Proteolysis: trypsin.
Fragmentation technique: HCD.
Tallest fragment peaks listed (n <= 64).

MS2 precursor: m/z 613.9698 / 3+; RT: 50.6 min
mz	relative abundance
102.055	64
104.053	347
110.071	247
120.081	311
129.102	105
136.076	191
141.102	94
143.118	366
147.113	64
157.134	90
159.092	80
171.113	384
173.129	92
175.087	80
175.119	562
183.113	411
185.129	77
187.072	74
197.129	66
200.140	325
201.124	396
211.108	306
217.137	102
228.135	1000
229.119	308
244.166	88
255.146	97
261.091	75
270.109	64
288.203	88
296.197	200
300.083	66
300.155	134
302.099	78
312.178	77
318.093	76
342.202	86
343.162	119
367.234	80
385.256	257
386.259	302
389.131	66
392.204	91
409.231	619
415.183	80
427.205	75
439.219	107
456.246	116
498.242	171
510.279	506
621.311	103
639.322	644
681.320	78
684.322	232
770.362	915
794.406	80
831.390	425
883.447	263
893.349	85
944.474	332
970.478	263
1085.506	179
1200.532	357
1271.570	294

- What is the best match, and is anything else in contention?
  LNLDLADDSLMETPHR
Confidence in the match: 0.99
Runners-up: n/a

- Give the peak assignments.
  imm E 102.055
imm M 104.053
imm H 110.071
int(LA-CO) 157.134
int(SL-CO) 173.129
y1 175.119
int(SL-H2O) 183.113
int(LA) 185.129
int(AD) 187.072
a2 200.140
int(SL) 201.124
b2-NH3 211.108
b2 228.135
int(LD) 229.119
int(ME) 261.091
int(DDS-H2O) 300.083
int(DLA) 300.155
int(ADD) 302.099
y2 312.178
int(DDS) 318.093
int(LDL) 342.202
int(NLD) 343.162
int(ADDS) 389.131
y3-NH3 392.204
y3 409.231
int(DLAD) 415.183
b4-NH3 439.219
b4 456.246
y4 510.279
y5-H2O 621.311
y5 639.322
y12-NH3++ 684.322
y6 770.362
y7 883.447
y8 970.478
y9 1085.506
y10 1200.532
y11 1271.570

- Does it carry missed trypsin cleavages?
  None were missed.

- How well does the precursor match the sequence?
  The calculated m/z comes out at 613.9684, for an error of +2.3 ppm.

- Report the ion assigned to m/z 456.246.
  m/z 456.246 corresponds to b4, i.e. the first 4 residues (LNLD), charge 1+.